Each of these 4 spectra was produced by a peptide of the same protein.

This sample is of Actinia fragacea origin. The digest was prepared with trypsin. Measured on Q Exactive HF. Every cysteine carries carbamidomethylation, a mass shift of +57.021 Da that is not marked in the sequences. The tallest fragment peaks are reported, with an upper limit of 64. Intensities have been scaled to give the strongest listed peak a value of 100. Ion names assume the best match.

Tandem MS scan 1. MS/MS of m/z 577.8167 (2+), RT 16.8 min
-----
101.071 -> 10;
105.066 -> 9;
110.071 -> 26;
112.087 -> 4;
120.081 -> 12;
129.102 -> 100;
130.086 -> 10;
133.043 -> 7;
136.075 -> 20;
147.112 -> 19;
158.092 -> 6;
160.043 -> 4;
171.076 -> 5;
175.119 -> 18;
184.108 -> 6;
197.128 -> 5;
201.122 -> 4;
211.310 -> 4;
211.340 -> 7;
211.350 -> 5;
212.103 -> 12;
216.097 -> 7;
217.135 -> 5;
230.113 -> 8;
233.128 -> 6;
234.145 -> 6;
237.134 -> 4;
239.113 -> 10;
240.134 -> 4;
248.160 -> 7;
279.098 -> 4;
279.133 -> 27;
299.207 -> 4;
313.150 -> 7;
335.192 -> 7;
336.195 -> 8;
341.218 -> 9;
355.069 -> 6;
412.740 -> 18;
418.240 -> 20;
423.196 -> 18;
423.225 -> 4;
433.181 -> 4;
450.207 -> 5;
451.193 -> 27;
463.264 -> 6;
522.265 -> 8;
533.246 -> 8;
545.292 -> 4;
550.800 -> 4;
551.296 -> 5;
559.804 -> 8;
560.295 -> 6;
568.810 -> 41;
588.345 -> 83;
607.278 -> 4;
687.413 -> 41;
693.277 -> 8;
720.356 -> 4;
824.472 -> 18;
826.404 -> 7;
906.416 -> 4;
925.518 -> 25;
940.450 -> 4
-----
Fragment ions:
- y6+, 588.345
- p-H2O++, 568.810
- y7+, 687.413
- b4-NH3+, 451.193
- immonium H, 110.071
- y9+, 925.518
- y4+, 418.240
- y1+, 175.119
- y8+, 824.472
- y8++, 412.740
- b2-H2O+, 212.103
- internal TH, 239.113
- a1+, 101.071
- b2+, 230.113
- b3-H2O+, 313.150
- y1-NH3+, 158.092
- y9++, 463.264
- b4-H2O+, 450.207
- b6-NH3+, 607.278
- internal HV, 237.134
- immonium R-NH3, 112.087
Sequence: QTTHVGIGVSR
Certainty: 0.99

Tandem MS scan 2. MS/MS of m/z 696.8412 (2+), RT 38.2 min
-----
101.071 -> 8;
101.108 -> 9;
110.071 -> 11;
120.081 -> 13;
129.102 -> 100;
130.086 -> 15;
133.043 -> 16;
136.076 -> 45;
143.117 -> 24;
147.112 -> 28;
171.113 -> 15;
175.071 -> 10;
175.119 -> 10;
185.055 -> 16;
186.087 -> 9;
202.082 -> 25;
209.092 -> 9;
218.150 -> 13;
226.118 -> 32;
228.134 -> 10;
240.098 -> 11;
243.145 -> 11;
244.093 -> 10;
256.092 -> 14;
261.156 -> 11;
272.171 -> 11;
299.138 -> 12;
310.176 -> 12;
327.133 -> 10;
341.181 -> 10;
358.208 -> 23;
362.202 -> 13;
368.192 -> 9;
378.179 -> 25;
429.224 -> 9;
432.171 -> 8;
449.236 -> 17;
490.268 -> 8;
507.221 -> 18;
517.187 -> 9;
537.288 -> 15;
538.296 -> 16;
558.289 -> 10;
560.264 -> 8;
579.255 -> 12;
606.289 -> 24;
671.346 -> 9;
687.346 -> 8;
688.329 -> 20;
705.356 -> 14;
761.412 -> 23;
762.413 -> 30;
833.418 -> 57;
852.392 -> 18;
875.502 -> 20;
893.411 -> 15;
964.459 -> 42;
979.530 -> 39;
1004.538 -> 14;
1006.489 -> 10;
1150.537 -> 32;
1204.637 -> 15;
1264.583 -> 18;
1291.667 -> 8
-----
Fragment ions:
- y1-H2O+, 129.102
- y8+, 833.418
- y9+, 964.459
- b2-NH3+, 226.118
- y10+, 1150.537
- y1+, 147.112
- y3+, 378.179
- y5+, 606.289
- b6+, 688.329
- y11+, 1264.583
- y4+, 507.221
- immonium C(cam), 133.043
- y1-NH3+, 130.086
- y6+, 705.356
- y2+, 218.150
- b2+, 243.145
- internal GAV, 228.134
- a1+, 101.108
- b3+, 429.224
- y6-H2O+, 687.346
- b4+, 560.264
- internal NWM, 432.171
Sequence: KNWMGAVVECAK
Certainty: 0.99

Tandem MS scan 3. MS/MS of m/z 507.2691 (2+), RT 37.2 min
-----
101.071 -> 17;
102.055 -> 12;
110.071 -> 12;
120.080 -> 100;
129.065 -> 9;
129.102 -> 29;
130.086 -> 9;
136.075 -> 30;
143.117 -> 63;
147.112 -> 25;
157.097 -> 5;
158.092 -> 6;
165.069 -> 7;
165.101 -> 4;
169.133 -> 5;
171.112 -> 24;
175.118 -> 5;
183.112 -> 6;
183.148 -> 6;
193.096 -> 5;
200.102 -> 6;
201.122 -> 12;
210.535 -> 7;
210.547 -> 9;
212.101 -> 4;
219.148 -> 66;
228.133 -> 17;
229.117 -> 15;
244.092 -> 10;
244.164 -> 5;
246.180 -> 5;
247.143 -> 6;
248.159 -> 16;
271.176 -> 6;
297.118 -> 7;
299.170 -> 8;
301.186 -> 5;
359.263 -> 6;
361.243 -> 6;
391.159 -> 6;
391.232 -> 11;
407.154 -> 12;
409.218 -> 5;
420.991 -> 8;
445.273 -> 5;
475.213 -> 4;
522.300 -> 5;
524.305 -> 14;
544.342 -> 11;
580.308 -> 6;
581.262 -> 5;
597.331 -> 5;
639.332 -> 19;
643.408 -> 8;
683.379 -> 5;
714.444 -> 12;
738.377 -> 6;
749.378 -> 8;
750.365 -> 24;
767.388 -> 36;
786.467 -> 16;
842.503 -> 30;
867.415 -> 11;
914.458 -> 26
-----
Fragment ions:
- immonium F, 120.080
- a2+, 219.148
- y6+, 767.388
- immonium Y, 136.075
- y1-H2O+, 129.102
- y7+, 914.458
- y1+, 147.112
- y6-NH3+, 750.365
- y5+, 639.332
- immonium Q, 101.071
- y2+, 248.159
- y4+, 524.305
- internal QDY, 407.154
- b7+, 867.415
- internal QD, 244.092
- y1-NH3+, 130.086
- y6-H2O+, 749.378
- y3+, 361.243
- internal FQD, 391.159
- b2+, 247.143
Sequence: VFQDYLTK
Certainty: 0.99
Further peaks fit a co-eluting peptide: AVGAAVANLVK/2 at m/z 506.81, with b2+ 171.112, b3+ 228.133, y2+ 246.180, b4+ 299.170, y3+ 359.263, y5+ 544.342, y6+ 643.408, y7+ 714.444, y9+ 842.503

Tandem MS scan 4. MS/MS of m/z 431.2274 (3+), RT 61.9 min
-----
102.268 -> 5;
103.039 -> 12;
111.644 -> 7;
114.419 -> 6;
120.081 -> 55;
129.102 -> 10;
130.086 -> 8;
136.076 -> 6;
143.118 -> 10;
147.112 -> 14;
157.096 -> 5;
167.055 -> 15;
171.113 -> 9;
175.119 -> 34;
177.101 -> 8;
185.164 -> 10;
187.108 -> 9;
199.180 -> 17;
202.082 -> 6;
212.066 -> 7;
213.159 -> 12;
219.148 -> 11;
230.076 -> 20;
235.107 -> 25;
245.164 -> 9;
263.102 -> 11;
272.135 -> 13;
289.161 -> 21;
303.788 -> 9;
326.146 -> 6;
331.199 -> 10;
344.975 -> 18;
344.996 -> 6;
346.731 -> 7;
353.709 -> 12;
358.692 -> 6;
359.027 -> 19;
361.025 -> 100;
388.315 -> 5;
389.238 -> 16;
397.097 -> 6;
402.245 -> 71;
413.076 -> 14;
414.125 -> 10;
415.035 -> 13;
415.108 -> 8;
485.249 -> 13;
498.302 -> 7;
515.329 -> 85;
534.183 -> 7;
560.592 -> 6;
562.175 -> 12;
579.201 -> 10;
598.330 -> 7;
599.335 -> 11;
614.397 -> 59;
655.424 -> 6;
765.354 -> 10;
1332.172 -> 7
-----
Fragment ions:
- y4+, 515.329
- y3+, 402.245
- y5+, 614.397
- immonium F, 120.081
- y1+, 175.119
- internal DF-CO, 235.107
- y2+, 289.161
- b2+, 230.076
- y2-NH3+, 272.135
- b5-NH3+, 562.175
- internal VL, 213.159
- internal DF, 263.102
- b4-H2O+, 414.125
- internal VL-CO, 185.164
- b5+, 579.201
- b4-NH3+, 415.108
- y4-NH3+, 498.302
- b2-H2O+, 212.066
- a2+, 202.082
Sequence: DNSDFVVLINR
Certainty: 0.99

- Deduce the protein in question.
  Nascent polypeptide-associated complex subunit alpha, muscle-specific form-like isoform X1 (LOC116289450, A0A6P8H9N4, Actinia tenebrosa).

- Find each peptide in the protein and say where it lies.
  DNSDFVVLINR (192-202), QTTHVGIGVSR (203-213), KNWMGAVVECAK (272-283), VFQDYLTK (571-578).

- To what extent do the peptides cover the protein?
  Together they cover 42 out of 1243 residues (3%).